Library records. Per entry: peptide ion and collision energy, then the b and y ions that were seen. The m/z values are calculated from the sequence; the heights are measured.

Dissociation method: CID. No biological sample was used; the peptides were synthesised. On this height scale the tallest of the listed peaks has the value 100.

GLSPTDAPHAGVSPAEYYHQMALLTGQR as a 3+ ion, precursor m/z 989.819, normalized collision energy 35
  360.199 : 3 y3
  438.714 : 1 b9(2+)
  461.247 : 9 y4
  571.272 : 2 b6
  574.331 : 9 y5
  577.809 : 9 y10(2+)
  642.309 : 6 b7
  659.340 : 3 y11(2+)
  679.839 : 1 b15(2+)
  687.415 : 12 y6
  739.362 : 1 b8
  740.872 : 6 y12(2+)
  744.360 : 11 b16(2+)
  758.452 : 15 y7
  805.393 : 2 y13(2+)
  825.892 : 4 b17(2+)
  840.912 : 1 y14(2+)
  876.421 : 7 b9
  889.492 : 36 y8
  907.423 : 5 b18(2+)
  932.954 : 77 y16(2+)
  947.458 : 14 b10
  975.953 : 13 b19(2+)
  1004.480 : 3 b11
  1010.999 : 26 y18(2+)
  1017.551 : 26 y9
  1039.982 : 15 b20(2+)
  1046.518 : 19 y19(2+)
  1103.548 : 11 b12
  1105.502 : 11 b21(2+)
  1115.047 : 16 y20(2+)
  1141.021 : 4 b22(2+)
  1154.610 : 24 y10
  1163.573 : 100 y21(2+)
  1190.580 : 9 b13
  1197.563 : 13 b23(2+)
  1199.092 : 26 y22(2+)
  1254.105 : 4 b24(2+)
  1256.605 : 6 y23(2+)
  1304.629 : 4 b25(2+)
  1307.129 : 4 y24(2+)
  1317.673 : 6 y11
  1333.139 : 2 b26(2+)
  1355.656 : 13 y25(2+)
  1358.670 : 2 b15
  1397.169 : 4 b27(2+)
  1399.172 : 2 y26(2+)
  1480.737 : 5 y12
  1487.713 : 5 b16
  1650.776 : 2 b17
  1777.869 : 2 y15
  1813.839 : 3 b18
  1864.901 : 2 y16

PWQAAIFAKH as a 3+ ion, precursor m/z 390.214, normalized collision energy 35
  156.077 : 29 y1
  251.642 : 58 y4(2+)
  284.139 : 22 b2
  308.184 : 27 y5(2+)
  343.703 : 6 y6(2+)
  355.209 : 32 y3
  379.221 : 8 y7(2+)
  412.198 : 20 b3
  443.251 : 16 y8(2+)
  483.235 : 36 b4
  502.277 : 100 y4
  507.282 : 1 b9(2+)
  536.290 : 34 y9(2+)
  554.272 : 81 b5
  615.361 : 23 y5
  667.356 : 27 b6
  686.398 : 3 y6
  757.436 : 3 y7
  814.425 : 2 b7
  885.462 : 2 b8

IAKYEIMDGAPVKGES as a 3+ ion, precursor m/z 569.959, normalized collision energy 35
  308.669 : 40 y6(2+)
  313.223 : 2 b3
  344.187 : 2 y7(2+)
  420.209 : 3 y4
  425.231 : 5 b7(2+)
  430.211 : 2 y9(2+)
  476.287 : 1 b4
  482.744 : 17 b8(2+)
  495.732 : 3 y10(2+)
  511.255 : 11 b9(2+)
  519.277 : 4 y5
  546.773 : 13 b10(2+)
  552.274 : 2 y11(2+)
  605.329 : 4 b5
  616.330 : 100 y6
  687.367 : 6 y7
  708.881 : 3 b13(2+)
  718.413 : 8 b6
  737.392 : 2 b14(2+)
  744.389 : 21 y8
  762.374 : 6 y14(2+)
  797.893 : 4 y15(2+)
  801.913 : 23 b15(2+)
  849.454 : 7 b7
  859.416 : 8 y9
  964.481 : 8 b8
  1021.502 : 2 b9
  1092.539 : 13 b10

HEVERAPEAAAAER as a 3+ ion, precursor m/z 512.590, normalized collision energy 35
  175.119 : 4 y1
  267.109 : 11 b2
  326.164 : 4 b5(2+)
  361.683 : 2 b6(2+)
  366.177 : 1 b3
  375.199 : 2 y3
  407.706 : 3 y8(2+)
  446.236 : 3 y4
  474.730 : 5 b8(2+)
  495.220 : 2 b4
  517.273 : 1 y5
  521.275 : 6 y10(2+)
  545.767 : 6 b10(2+)
  581.286 : 7 b11(2+)
  585.797 : 8 y11(2+)
  588.310 : 6 y6
  616.805 : 6 b12(2+)
  635.331 : 100 y12(2+)
  681.326 : 8 b13(2+)
  699.852 : 90 y13(2+)
  717.353 : 1 y7
  814.405 : 4 y8
  885.442 : 2 y9

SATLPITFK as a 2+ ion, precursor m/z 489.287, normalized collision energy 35
  159.076 : 17 b2
  260.124 : 17 b3
  373.208 : 25 b4
  410.252 : 42 y7(2+)
  605.366 : 100 y5
  718.450 : 33 y6
  819.497 : 100 y7

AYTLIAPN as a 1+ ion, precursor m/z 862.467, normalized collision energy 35
  301.151 : 4 y3
  336.155 : 1 b3
  414.235 : 2 y4
  449.239 : 4 b4
  527.319 : 2 y5
  562.324 : 19 b5
  628.366 : 2 y6
  633.361 : 100 b6
  730.413 : 2 b7

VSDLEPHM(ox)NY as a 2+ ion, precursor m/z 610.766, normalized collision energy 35
  187.108 : 3 b2
  302.135 : 14 b3
  415.219 : 9 b4
  443.159 : 2 y3
  517.716 : 8 y8(2+)
  520.229 : 10 b9(2+)
  544.261 : 41 b5
  561.232 : 10 y9(2+)
  580.218 : 9 y4
  677.271 : 100 y5
  778.373 : 2 b7
  806.314 : 29 y6
  919.398 : 10 y7
  925.408 : 2 b8
  1034.425 : 17 y8
  1039.451 : 1 b9
  1121.457 : 5 y9

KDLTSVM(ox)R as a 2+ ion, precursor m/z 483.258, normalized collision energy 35
  175.119 : 3 y1
  244.129 : 12 b2
  305.155 : 2 y5(2+)
  322.154 : 5 y2
  357.213 : 14 b3
  419.210 : 3 y7(2+)
  421.223 : 9 y3
  458.261 : 5 b4
  508.255 : 22 y4
  545.293 : 5 b5
  609.302 : 36 y5
  644.361 : 3 b6
  722.387 : 45 y6
  791.397 : 5 b7
  837.413 : 100 y7

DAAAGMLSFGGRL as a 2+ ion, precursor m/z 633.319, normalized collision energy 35
  187.071 : 2 b2
  258.108 : 8 b3
  288.203 : 4 y2
  329.146 : 8 b4
  345.224 : 10 y3
  386.167 : 4 b5
  402.246 : 21 y4
  504.768 : 11 y10(2+)
  517.208 : 17 b6
  540.287 : 12 y11(2+)
  549.314 : 26 y5
  567.772 : 100 b12(2+)
  575.805 : 6 y12(2+)
  636.346 : 16 y6
  717.324 : 20 b8
  749.430 : 28 y7
  864.392 : 8 b9
  880.471 : 8 y8
  921.413 : 7 b10
  937.492 : 25 y9
  978.435 : 4 b11
  1008.530 : 9 y10
  1079.567 : 1 y11
  1134.536 : 3 b12

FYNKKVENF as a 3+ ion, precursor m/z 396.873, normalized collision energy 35
  166.086 : 24 y1
  311.139 : 6 b2
  390.724 : 26 b6(2+)
  439.740 : 12 y7(2+)
  455.245 : 9 b7(2+)
  512.267 : 100 b8(2+)
  521.272 : 9 y8(2+)